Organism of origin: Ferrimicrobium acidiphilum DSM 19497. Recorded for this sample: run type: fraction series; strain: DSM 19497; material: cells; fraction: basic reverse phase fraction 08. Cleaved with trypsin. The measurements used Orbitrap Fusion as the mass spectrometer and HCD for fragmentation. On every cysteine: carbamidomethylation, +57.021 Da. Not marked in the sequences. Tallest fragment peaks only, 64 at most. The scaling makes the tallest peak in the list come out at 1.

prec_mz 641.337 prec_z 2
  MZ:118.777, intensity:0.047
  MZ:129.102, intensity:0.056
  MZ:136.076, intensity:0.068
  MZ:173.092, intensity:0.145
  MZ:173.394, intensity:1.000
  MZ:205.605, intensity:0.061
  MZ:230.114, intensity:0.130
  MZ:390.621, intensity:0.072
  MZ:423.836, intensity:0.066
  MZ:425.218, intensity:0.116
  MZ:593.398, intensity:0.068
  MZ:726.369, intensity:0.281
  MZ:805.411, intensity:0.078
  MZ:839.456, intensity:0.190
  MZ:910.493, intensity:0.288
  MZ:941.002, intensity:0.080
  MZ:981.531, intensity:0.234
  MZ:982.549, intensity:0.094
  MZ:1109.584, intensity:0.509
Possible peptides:
1. TAGAAAILTYSDK (0.99)
Elemental formula: C56H92N14O20
Bonds covered: 6 of 12
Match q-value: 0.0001
Protein's organism: Ferrimicrobium acidiphilum
Order not shown by the fragments: T1-A2, L8-K13
Peak identities: 129.102 = y1-H2O, 136.076 = Imm-Y, 173.092 = b2, 230.114 = b3, 425.218 = b6-H2O, 726.369 = y6, 839.456 = y7, 910.493 = y8, 981.531 = y9, 1109.584 = y11